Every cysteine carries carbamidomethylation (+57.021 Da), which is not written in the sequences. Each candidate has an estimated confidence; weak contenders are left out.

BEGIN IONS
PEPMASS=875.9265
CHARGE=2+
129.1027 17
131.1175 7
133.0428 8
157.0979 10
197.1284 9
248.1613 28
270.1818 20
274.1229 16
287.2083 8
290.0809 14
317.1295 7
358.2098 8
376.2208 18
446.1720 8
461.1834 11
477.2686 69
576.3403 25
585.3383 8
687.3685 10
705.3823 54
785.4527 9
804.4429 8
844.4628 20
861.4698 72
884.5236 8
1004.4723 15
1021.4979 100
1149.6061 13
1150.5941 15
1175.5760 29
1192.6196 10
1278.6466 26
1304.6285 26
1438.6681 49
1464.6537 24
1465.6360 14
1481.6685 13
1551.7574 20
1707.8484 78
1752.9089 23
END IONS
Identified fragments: 248.1613 y2 +TK, 376.2208 y3 +Q, 477.2686 y4 +T, 576.3403 y5 +V, 705.3823 y6 +E, 804.4429 y7 +V, 861.4698 y8 +G, 1021.4979 y9 +C, 1192.6196 y10 +K(carb), 1481.6685 y12 +CE, 157.0979 b2 +GV, 270.1818 b3 +I, 358.2098 y3-H2O, 687.3685 y6-H2O, 1004.4723 y9-NH3, 1175.5760 y10-NH3, 1304.6285 y11-NH3, 1464.6537 y12-NH3, 129.1027 a2, 274.1229 internal IC, 290.0809 internal CE, 317.1295 internal CGV, 446.1720 internal CGVE, 461.1834 internal CEK(carb), 133.0428 imm. C(cam)
Sequences that fit:
* GVICEK(carb)CGVEVTQTK [0.90]
Precursor error: -0.3 ppm; Share of listed intensity explained: 67%; Bond coverage: 11 of 14; Precursor neutral mass: 1749.838 Da

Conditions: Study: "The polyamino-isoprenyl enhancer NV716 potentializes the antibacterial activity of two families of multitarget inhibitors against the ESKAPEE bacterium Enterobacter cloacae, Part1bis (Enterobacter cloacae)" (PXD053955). The sample analysed here came from Enterobacter cloacae. Proteolysis: trypsin. Acquisition instrument: Q Exactive Plus. Fragments with a clear isotope pattern were recalculated as singly charged ions.